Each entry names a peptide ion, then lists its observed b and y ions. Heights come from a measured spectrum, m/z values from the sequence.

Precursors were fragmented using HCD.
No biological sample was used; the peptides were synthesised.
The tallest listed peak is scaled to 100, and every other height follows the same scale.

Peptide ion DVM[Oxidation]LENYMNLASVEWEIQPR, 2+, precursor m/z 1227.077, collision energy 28
(272.172, 100) y2
(957.479, 88) y7
(400.230, 78) y3
(1214.616, 76) y10
(1143.579, 73) y9
(881.371, 54) b7
(828.436, 50) y6
(362.138, 44) b3
(1239.538, 40) b10
(1441.743, 31) y12
(642.357, 29) y5
(1056.547, 27) y8
(513.314, 26) y4
(1572.784, 24) y13
(1327.700, 23) y11
(475.222, 22) b4
(604.265, 21) b5
(1310.576, 15) b11
(718.308, 14) b6
(1012.411, 14) b8
(1849.890, 9) y15
(175.119, 5) y1
(1126.454, 5) b9

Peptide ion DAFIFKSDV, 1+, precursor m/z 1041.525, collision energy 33
(334.140, 100) b3
(448.240, 23) y4
(447.224, 21) b4
(595.309, 15) y5
(187.071, 12) b2
(809.419, 7) b7
(924.446, 4) b8
(594.292, 3) b5
(708.393, 2) y6

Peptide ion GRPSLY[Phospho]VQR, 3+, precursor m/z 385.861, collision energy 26
(645.276, 100) y4
(402.246, 69) y3
(303.178, 63) y2
(511.299, 61) b5
(398.215, 47) b4
(754.328, 30) b6
(377.668, 26) b6^2+
(175.119, 23) y1
(214.130, 16) b2
(201.627, 11) y3^2+
(471.726, 10) y7^2+
(379.683, 8) y5^2+
(256.153, 6) b5^2+
(845.392, 5) y6
(758.360, 4) y5
(427.202, 2) b7^2+
(853.397, 2) b7
(311.183, 1) b3

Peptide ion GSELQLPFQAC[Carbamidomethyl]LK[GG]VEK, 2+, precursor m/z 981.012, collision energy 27
(1333.693, 100) y10
(628.330, 20) b6
(1446.777, 18) y11
(515.246, 14) b5
(387.187, 10) b4
(667.350, 9) y10^2+
(274.103, 8) b3
(961.514, 8) y7
(723.892, 7) y11^2+
(890.476, 5) y6
(1089.572, 4) y8
(1236.641, 4) y9
(617.362, 3) y4
(844.464, 3) y13^2+
(1574.836, 3) y12
(276.155, 2) y2
(375.224, 2) y3
(730.446, 2) y5
(1000.510, 2) b9
(1071.547, 2) b10
(145.061, 1) b2
(147.113, 1) y1
(725.383, 1) b7
(787.922, 1) y12^2+
(872.451, 1) b8
(1586.800, 1) b13

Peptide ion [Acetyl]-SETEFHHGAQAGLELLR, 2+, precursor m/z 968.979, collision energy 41
(1027.589, 100) y10
(175.119, 79) y1
(1164.648, 59) y11
(360.140, 39) b3
(401.287, 32) y3
(489.183, 25) b4
(970.568, 24) y9
(130.050, 20) b1
(771.472, 20) y7
(773.310, 14) b6
(1301.707, 13) y12
(259.092, 12) b2
(700.435, 12) y6
(899.531, 12) y8
(288.203, 11) y2
(647.776, 11) b12^2+
(582.828, 9) y11^2+
(530.330, 8) y4
(636.251, 7) b5
(583.747, 6) b10^2+
(910.369, 6) b7
(967.390, 6) b8
(1237.523, 5) b11

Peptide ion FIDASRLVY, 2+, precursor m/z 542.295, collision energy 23
(823.431, 100) y7
(261.160, 30) b2
(902.509, 19) b8
(182.081, 16) y1
(451.758, 14) b8^2+
(803.441, 13) b7
(708.404, 10) y6
(376.187, 8) b3
(402.224, 8) b7^2+
(637.367, 8) y5
(936.515, 5) y8
(281.150, 4) y2
(447.224, 2) b4
(468.761, 2) y8^2+
(550.335, 2) y4
(690.357, 2) b6
(345.682, 1) b6^2+

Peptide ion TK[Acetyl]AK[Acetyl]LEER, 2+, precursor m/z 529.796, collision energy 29
(787.431, 100) y6
(272.160, 26) b2
(716.394, 25) y5
(546.288, 15) y4
(479.272, 14) y7^2+
(343.198, 10) b3
(304.162, 9) y2
(433.204, 8) y3
(175.119, 5) y1
(513.303, 4) b4
(957.536, 4) y7

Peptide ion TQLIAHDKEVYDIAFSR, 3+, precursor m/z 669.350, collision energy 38
(230.114, 100) b2
(593.341, 75) y5
(480.257, 44) y4
(871.431, 44) y7
(708.367, 40) y6
(343.198, 26) b3
(970.499, 24) y8
(1099.542, 21) y9
(1342.664, 19) y11
(1227.637, 18) y10
(175.119, 17) y1
(740.365, 16) y12^2+
(409.219, 15) y3
(262.151, 10) y2
(775.884, 9) y13^2+
(888.968, 7) y15^2+
(832.426, 5) y14^2+
(907.500, 4) b8
(518.775, 3) b9^2+
(779.405, 3) b7
(1479.723, 3) y12
(664.378, 2) b6
(671.836, 2) y11^2+
(1036.542, 2) b9
(1550.760, 2) y13
(456.282, 1) b4

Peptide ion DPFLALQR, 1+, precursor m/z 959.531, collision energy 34
(844.504, 100) y7
(175.119, 8) y1
(544.277, 8) b5
(360.155, 7) b3
(473.239, 4) b4
(657.361, 3) b6
(213.087, 1) b2
(303.178, 1) y2
(416.262, 1) y3
(487.299, 1) y4

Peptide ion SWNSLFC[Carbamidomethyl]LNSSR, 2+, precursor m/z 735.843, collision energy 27
(883.409, 100) y7
(1197.568, 44) y10
(274.119, 43) b2
(1083.525, 31) y9
(996.493, 25) y8
(463.226, 15) y4
(576.310, 12) y5
(388.162, 10) b3
(475.194, 10) b4
(349.183, 9) y3
(588.278, 5) b5
(542.266, 4) y9^2+
(599.288, 4) y10^2+
(175.119, 3) y1
(262.151, 2) y2
(692.327, 1) y11^2+

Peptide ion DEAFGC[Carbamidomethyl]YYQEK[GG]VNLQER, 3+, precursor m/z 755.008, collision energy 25
(900.920, 100) y13^2+
(245.077, 82) b2
(974.455, 73) y14^2+
(1009.973, 61) y15^2+
(316.114, 56) b3
(659.347, 40) y5
(758.416, 25) y6
(872.410, 19) y12^2+
(432.220, 16) y3
(710.863, 16) y10^2+
(1129.596, 15) y8
(792.394, 14) y11^2+
(1000.553, 14) y7
(545.304, 13) y4
(175.119, 12) y1
(1257.655, 9) y9
(1420.718, 8) y10
(500.780, 7) y7^2+
(463.182, 6) b4
(304.162, 5) y2

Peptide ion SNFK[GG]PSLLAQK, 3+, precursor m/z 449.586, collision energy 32
(756.461, 100) y7
(346.208, 83) y3
(202.082, 81) b2
(459.293, 78) y4
(659.409, 42) y6
(349.151, 28) b3
(572.377, 27) y5
(147.113, 26) y1
(378.734, 26) y7^2+
(275.171, 25) y2
(591.289, 12) b4
(499.803, 10) y8^2+
(230.150, 6) y4^2+
(296.148, 5) b4^2+
(775.373, 4) b6
(888.457, 4) b7
(388.190, 2) b6^2+
(998.599, 2) y8

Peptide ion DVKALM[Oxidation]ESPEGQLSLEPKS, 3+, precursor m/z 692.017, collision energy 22
(592.812, 100) y11^2+
(331.198, 74) y3
(660.356, 53) y6
(890.429, 39) b8
(872.427, 30) b16^2+
(651.306, 29) b12^2+
(707.848, 29) b13^2+
(445.718, 26) b8^2+
(1184.616, 25) y11
(773.440, 24) y7
(460.240, 19) y4
(803.397, 17) b7
(958.520, 17) y9
(573.324, 15) y5
(402.202, 14) b7^2+
(674.354, 14) b6
(527.319, 11) b5
(558.766, 11) b10^2+
(636.328, 11) y12^2+
(751.364, 11) b14^2+
(215.103, 10) b2
(587.276, 7) b11^2+
(479.764, 6) y9^2+
(901.499, 6) y8
(337.681, 5) b6^2+
(387.224, 5) y7^2+
(807.906, 5) b15^2+
(930.475, 5) y17^2+
(1087.563, 5) y10
(1116.524, 5) b10
(234.145, 4) y2
(414.235, 4) b4
(451.253, 3) y8^2+
(494.244, 3) b9^2+
(1173.546, 3) b11
(1301.604, 3) b12
(106.050, 2) y1
(343.198, 2) b3
(700.849, 2) y13^2+
(866.427, 1) y16^2+